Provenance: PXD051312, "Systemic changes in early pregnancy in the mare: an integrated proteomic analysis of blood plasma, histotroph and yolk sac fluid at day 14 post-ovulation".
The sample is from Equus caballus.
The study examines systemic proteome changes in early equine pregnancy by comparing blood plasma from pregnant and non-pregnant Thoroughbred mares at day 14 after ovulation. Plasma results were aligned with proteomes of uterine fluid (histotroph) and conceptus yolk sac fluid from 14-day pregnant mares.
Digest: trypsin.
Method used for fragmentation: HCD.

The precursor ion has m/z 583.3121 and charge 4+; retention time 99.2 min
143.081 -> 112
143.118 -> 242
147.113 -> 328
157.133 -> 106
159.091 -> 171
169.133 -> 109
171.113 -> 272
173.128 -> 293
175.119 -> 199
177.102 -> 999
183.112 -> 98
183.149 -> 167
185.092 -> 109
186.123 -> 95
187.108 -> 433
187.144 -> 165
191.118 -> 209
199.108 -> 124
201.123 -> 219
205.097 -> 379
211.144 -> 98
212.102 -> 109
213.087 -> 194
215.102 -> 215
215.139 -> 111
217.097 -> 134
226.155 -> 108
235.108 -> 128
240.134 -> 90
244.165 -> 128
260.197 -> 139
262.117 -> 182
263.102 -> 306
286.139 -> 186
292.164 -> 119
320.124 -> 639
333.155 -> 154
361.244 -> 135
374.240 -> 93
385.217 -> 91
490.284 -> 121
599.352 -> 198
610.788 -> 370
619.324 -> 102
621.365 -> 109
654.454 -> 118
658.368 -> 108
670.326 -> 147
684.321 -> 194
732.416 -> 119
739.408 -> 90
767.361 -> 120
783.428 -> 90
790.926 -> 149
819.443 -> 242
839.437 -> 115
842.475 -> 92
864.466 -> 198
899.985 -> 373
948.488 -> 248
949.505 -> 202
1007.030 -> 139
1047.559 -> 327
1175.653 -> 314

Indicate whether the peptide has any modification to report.
Negative.

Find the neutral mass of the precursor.
2329.219 Da, which is the difference m/z − 1.00728 multiplied by 4.

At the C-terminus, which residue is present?
K = lysine.

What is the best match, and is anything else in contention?
IGFDVAFNYKKVESLEETLK (prob. 99%)

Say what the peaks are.
| m/z | ion |
|---|---|
| 143.12 | a2 |
| 147.11 | y1 |
| 171.11 | b2 |
| 260.20 | y2 |
| 286.14 | internal DVA |
| 320.12 | internal GFD |
| 333.16 | internal AFN |
| 361.24 | y3 |
| 490.28 | y4 |
| 619.32 | y5 |
| 732.42 | y6 |
| 790.93 | y13++ |
| 819.44 | y7 |
| 864.47 | y14++ |
| 899.99 | y15++ |
| 948.49 | y8 |
| 949.51 | y16++ |
| 1007.03 | y17++ |
| 1047.56 | y9 |
| 1175.65 | y10 |

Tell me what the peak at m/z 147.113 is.
Ion y1 is the peak at m/z 147.113: the last residue (K), charge 1+.

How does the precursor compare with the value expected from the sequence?
Calculation gives m/z 583.3124, hence an error of -0.5 ppm.

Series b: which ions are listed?
b2.